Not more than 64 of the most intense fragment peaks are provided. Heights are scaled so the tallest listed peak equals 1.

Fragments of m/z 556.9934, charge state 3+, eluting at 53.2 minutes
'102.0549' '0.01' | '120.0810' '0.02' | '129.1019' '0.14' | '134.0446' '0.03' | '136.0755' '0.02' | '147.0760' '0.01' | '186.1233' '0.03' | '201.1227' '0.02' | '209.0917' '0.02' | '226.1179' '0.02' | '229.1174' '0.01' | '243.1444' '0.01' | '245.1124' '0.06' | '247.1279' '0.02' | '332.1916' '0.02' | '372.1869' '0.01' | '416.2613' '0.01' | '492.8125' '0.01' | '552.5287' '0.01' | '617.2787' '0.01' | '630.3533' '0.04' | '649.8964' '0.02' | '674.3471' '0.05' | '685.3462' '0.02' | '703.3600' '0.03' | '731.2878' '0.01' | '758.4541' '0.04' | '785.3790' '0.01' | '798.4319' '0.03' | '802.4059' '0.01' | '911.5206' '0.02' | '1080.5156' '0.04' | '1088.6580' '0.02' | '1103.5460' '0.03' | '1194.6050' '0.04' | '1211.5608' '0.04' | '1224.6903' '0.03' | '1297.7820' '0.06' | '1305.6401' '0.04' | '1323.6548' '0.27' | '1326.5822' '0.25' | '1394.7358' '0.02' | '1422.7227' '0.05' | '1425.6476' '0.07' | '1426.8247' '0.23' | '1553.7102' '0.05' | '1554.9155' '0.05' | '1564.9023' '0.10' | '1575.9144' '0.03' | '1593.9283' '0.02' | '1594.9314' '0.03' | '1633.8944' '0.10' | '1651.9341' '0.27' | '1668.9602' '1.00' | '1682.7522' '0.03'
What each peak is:
147.0760  y2
332.1916  y4
630.3533  y7
758.4541  y8
492.8125  y10^2+
1297.7820  y13
1426.8247  y14
1554.9155  y15
243.1444  b2
372.1869  b3
685.3462  b6
798.4319  b7
911.5206  b8
1224.6903  b11
1593.9283  b15
226.1179  b2-NH3
1575.9144  b15-H2O
1668.9602  parent
102.0549  imm. E
1594.9314  b15 isotope
Call: NKEALELLKNAIGKAG
Posterior probability: 0.99
Other possibilities: -
Modifications: none; Elemental formula: C73H129N21O23; Theoretical neutral mass: 1667.9570 Da; Explained intensity: 47%; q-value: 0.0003; Taxon: Bos taurus; Residues the ladder does not order: A4-E6, N10-A11, G13-K14

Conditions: This one is from Bos taurus. Immunopeptidomics of Theileria parva-infected bovine lymphocyte cell lines with defined BoLA genotypes, to identify parasite peptides presented by BoLA-I and BoLA-DR as candidate T-cell antigens. These runs hold BoLA-DR (ILA-21) eluted peptides from individual cell lines, split into pooled odd and even HPLC fractions. No enzymatic digestion preceded the measurement of these peptides.